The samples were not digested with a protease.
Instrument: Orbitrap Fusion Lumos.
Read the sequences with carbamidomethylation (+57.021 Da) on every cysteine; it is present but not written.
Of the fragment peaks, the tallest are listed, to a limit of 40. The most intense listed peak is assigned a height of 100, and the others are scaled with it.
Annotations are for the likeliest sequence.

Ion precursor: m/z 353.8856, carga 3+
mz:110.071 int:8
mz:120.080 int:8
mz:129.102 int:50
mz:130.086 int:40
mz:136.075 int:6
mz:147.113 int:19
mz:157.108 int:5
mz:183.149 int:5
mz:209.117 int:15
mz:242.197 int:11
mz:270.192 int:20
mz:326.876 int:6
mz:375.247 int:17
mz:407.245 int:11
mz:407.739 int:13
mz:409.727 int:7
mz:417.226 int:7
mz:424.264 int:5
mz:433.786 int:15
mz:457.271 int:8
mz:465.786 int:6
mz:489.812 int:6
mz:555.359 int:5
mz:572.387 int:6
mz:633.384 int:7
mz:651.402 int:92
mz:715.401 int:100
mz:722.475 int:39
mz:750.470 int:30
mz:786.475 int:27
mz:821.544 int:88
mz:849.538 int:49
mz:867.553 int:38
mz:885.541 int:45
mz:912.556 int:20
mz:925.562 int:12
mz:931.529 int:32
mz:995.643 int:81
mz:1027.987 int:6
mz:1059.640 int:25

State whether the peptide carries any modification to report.
Yes, specifically oxidation on M3.

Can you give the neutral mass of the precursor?
Computed: 1058.635 Da. Method: (m/z − 1.00728) × 3.

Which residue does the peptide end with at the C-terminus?
Lysine [K].

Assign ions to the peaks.
129.102: y(1)-H2O, 130.086: y(1)-NH3, 147.113: y(1), 209.117: b(3)^2, 242.197: a(2), 270.192: b(2), 407.739: b(7)^2, 417.226: b(3), 424.264: b(4)-CH4SO, 457.271: b(8)^2, 555.359: y(5)-NH3, 572.387: y(5), 651.402: b(6)-CH4SO, 715.401: b(6), 750.470: b(7)-CH4SO, 849.538: b(8)-CH4SO, 1059.640: prec

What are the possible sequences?
* RLM(ox)AARVVK [secure, 99%]

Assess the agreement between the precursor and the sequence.
The theoretical value, m/z 353.8867, yields a relative error of -3.1 ppm.